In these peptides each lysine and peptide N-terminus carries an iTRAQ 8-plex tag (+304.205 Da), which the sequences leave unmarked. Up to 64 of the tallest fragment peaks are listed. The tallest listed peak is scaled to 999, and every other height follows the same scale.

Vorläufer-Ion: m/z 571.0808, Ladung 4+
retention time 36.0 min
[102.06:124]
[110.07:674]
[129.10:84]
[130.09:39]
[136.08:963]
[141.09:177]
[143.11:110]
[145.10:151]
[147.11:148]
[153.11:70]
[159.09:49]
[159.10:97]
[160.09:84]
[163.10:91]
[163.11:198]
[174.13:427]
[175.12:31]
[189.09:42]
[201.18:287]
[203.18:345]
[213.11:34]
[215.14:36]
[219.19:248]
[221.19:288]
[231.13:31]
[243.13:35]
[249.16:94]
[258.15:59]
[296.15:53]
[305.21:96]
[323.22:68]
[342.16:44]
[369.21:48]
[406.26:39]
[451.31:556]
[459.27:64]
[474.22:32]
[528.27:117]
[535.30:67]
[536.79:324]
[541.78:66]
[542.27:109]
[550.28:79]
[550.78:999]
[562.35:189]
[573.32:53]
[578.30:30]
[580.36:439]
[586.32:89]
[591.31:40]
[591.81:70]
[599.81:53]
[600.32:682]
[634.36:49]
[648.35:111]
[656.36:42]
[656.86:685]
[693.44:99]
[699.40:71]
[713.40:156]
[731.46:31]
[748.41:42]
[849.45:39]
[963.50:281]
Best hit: TEVNTNHVLIYIEK
Chance of being right: 99%
Mods: only the fixed ones; Molecular formula: C89[13C]14H169N25[15N]2O30; Theoretical neutral mass: 2280.2939 Da; Share of listed intensity explained: 60%
Peak labels: b7^2 550.78, immonium Y 136.08, b9^2 656.86, b8^2 600.32, immonium H 110.07, y1 451.31, y2 580.36, b6 963.50, y2-18 562.35, b10^2 713.40, immonium E 102.06, b9-17^2 648.35, b7-17^2 542.27, y3 693.44, intact tag 305.21, b8-17^2 591.81, b2 535.30, b7-18^2 541.78, b3 634.36, b4 748.41, b8-18^2 591.31, b5 849.45, b1 406.26, internal IE-28 215.14, internal IE 243.13

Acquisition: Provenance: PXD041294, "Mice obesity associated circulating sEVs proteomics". The sample: organism: Mus musculus; strain: C57BL/6; material: circulating small extracellular vesicles from blood; extract: ultracentrifugation-purified small extracellular vesicles, tryptic peptides; diet: control diet and high fat diet samples mixed (iTRAQ). The digest was prepared with trypsin. Measured on Q Exactive.